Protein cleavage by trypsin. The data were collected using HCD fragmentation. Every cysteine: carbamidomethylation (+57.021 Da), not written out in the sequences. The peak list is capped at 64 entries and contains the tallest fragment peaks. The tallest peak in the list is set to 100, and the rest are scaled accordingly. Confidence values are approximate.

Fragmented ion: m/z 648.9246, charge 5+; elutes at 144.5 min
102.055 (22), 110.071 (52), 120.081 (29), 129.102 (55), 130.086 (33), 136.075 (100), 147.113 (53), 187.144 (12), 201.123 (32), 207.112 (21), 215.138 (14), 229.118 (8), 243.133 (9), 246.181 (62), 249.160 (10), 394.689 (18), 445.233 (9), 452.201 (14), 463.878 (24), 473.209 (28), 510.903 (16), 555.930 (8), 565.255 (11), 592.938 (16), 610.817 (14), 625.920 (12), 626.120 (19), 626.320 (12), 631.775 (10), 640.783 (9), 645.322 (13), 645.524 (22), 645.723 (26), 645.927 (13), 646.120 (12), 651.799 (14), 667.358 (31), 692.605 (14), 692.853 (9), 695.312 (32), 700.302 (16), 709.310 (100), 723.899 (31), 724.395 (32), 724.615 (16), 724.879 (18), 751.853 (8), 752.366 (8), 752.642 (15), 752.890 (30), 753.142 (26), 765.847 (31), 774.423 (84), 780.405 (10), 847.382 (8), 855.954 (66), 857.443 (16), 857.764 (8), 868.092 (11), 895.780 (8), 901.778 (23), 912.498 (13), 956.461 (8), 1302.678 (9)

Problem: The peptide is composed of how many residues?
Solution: 26 residues.

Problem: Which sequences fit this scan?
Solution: DIRCKDDEFTHLYTLIVRPDNTYEVK (confidence 0.99)

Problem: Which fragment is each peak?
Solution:
709.31: b11++
136.08: Imm-Y
774.42: y13++
855.95: y14++
246.18: y2
129.10: y1-H2O
147.11: y1
110.07: Imm-H
130.09: y1-NH3
201.12: a2
724.40: y12++ isotope
723.90: y12++
667.36: y11++
765.85: b12++
120.08: Imm-F
473.21: b11+++
645.72: precursor-NH3^5 isotope
901.78: b22+++
102.06: Imm-E
645.52: precursor-NH3^5
626.12: y25^5 isotope
394.69: b6++
700.30: b11-H2O++
510.90: b12+++
610.82: y10++
215.14: int TL
452.20: b7++
912.50: y15++
645.93: precursor-NH3^5 2nd isotope
645.32: precursor-H2O^5
625.92: y25^5
626.32: y25^5 2nd isotope
187.14: int TL-CO
565.26: b13+++
868.09: b21+++
631.78: b10-H2O++
640.78: b10++
445.23: int RCK
847.38: b13++
229.12: b2